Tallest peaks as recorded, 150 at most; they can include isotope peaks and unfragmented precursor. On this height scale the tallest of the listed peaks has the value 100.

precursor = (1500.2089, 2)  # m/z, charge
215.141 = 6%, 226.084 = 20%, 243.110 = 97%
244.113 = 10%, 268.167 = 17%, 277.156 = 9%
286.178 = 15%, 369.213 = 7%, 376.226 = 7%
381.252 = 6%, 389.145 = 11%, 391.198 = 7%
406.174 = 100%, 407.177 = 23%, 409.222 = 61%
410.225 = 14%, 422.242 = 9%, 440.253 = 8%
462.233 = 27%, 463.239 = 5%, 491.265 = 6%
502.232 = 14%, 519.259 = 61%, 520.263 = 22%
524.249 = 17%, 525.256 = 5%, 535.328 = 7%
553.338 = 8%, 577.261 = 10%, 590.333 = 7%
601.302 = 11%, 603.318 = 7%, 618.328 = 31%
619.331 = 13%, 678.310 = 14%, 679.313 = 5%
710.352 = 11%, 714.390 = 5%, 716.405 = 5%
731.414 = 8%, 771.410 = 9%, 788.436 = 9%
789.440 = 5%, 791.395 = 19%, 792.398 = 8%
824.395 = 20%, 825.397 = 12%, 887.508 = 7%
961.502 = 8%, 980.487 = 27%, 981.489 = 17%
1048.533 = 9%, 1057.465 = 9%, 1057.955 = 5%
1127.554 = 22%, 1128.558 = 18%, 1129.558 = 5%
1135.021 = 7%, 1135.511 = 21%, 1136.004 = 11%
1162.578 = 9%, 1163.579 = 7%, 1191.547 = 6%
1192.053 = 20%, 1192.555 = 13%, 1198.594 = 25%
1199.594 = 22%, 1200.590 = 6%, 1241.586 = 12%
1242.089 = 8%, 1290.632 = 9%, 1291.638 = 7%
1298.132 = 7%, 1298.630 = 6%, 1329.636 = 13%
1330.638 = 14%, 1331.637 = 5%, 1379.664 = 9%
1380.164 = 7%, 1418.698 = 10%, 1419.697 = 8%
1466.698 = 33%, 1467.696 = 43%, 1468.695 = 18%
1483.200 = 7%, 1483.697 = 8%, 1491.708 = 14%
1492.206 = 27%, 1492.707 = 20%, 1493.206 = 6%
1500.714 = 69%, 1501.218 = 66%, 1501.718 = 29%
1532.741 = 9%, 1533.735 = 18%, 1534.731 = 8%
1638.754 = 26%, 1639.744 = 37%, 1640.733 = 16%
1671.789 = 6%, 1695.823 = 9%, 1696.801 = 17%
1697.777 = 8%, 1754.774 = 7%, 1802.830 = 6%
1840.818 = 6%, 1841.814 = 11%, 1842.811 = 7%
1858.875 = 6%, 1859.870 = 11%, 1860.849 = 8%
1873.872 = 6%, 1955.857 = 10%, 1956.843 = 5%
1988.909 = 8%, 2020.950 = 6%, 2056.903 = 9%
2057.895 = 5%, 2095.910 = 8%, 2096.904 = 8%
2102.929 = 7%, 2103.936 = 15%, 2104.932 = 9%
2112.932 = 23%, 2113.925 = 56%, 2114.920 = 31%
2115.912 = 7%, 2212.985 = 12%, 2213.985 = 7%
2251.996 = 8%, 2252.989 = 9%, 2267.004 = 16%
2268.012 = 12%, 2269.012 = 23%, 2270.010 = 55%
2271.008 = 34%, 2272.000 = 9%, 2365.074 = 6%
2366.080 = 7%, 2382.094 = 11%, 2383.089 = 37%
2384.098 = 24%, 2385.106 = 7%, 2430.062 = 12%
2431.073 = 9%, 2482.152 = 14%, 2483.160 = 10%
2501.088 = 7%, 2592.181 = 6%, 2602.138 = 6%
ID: ALTITAYYDEYYNQQNSGILTDATDR - 0.99
Elemental formula: C131H195N33O48; Precursor mass error: +6.7 ppm; Matched intensity: 15%; Backbone bonds with an ion: 14 of 25; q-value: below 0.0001; Order not fixed by the main ion series: A1-T3, I4-Y8, D9-E10, G18-I19, T24-R26
Ions assigned:
b3-H2O: 268.167
b3: 286.178
b4-H2O: 381.252
y3: 391.198
y4: 462.233
y4 13C: 463.239
b6-H2O: 553.338
y5: 577.261
y6: 678.310
y6 13C: 679.313
b7-H2O: 716.405
y7: 791.395
y7 13C: 792.398
y9: 961.502
y10: 1048.533
y11: 1162.578
y11 13C: 1163.579
y12: 1290.632
y12 13C: 1291.638
y13: 1418.698
y13 13C: 1419.697
precursor-NH3(2+): 1491.708
precursor-NH3(2+) 13C: 1492.206
precursor-NH3(2+) 13C2: 1492.707
precursor-NH3(2+) 13C3: 1493.206
y14: 1532.741
y16: 1858.875
y16 13C: 1859.870
y18: 2102.929
y18 13C: 2103.936
y18 13C2: 2104.932
b23-NH3: 2592.181

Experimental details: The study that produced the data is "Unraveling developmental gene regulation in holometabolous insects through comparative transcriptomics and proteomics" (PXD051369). The sample comes from Bombyx mori. Digestion enzyme: trypsin. Setup: Orbitrap Exploris 480, HCD.